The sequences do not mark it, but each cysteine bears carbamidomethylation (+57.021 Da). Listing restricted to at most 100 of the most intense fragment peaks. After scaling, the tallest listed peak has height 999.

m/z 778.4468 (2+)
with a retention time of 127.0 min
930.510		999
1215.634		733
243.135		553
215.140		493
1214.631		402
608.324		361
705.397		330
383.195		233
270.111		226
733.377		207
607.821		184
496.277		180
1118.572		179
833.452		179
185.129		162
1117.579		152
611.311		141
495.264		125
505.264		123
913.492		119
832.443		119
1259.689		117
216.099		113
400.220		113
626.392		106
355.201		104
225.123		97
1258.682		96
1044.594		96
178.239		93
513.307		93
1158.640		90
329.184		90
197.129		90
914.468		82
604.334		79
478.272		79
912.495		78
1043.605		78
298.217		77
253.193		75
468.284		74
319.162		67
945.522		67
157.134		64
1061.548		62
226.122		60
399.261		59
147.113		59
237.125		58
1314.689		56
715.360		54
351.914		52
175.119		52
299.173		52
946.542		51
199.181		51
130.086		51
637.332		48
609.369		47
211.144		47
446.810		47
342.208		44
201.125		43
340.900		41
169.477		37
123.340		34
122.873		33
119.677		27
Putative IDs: {"ALITNLPGAPISNFK": "99%"}
Mods: none | Chemical formula: C72H118N18O20 | Monoisotopic mass: 1554.8770 Da | Error: +1.3 ppm | Cleavages seen: 9 of 14 | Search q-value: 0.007 | Measured neutral mass: 1554.879 Da | Termini: one end was not made by the enzyme
Peak labels: y(1)-NH3 130.09 | y(1) 147.11 | a(2) 157.13 | b(2) 185.13 | int PGA 226.12 | b(3) 298.22 | int ITN 329.18 | b(4) 399.26 | y(4) 495.26 | b(5)-NH3 496.28 | b(5) 513.31 | b(6)-NH3 609.37 | b(6) 626.39 | y(6) 705.40 | y(8) 833.45 | y(9)-H2O 912.50 | y(9)-NH3 913.49 | y(9) 930.51 | y(10) 1043.61 | b(11)-NH3 1044.59 | y(12) 1258.68 | y(12) isotope 1259.69

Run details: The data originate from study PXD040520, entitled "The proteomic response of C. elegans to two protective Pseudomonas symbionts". The sample was sourced from Caenorhabditis elegans. Experimental condition: material: whole body; genotype: wild type; treatment: Pseudomonas lurida MYb11; time: 12 h post L4 (young adult); medium: peptone-free medium plates. Protease for the digest: trypsin. These are HCD spectra acquired on Orbitrap Fusion Lumos.